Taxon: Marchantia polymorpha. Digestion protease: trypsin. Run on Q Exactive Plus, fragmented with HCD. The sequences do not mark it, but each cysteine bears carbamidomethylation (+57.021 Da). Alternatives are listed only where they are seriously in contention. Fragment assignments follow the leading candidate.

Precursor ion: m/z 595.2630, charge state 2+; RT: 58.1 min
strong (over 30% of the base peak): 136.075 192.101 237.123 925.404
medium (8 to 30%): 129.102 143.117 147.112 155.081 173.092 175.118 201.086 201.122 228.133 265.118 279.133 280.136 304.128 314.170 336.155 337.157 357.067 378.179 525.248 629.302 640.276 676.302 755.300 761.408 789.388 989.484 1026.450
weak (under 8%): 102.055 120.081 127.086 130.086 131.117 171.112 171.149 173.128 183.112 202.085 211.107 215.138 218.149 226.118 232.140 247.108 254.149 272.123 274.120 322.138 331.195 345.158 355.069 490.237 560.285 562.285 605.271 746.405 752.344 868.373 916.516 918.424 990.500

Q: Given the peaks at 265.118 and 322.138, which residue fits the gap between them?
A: The residue matching the gap of 57.020 is glycine (G), residue mass 57.021.

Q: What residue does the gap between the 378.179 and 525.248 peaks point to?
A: Gap 147.069: phenylalanine (F), residue mass 147.068.

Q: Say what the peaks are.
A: 147.112 -> y1; 218.149 -> y2; 378.179 -> y3; 525.248 -> y4; 640.276 -> y5; 755.300 -> y6; 925.404 -> y8; 1026.450 -> y9; 265.118 -> b2; 322.138 -> b3; 129.102 -> y1-H2O; 130.086 -> y1-NH3; 201.122 -> y2-NH3; 247.108 -> b2-H2O; 304.128 -> b3-H2O; 237.123 -> a2; 143.117 -> int(GL-CO); 171.112 -> int(GL); 120.081 -> imm F; 136.075 -> imm Y

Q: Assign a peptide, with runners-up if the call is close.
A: YTGLDDFCAK
Match confidence: very high, 99%

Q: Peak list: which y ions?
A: y1, y2, y3, y4, y5, y6, y8 and y9.

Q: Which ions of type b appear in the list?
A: b2 and b3.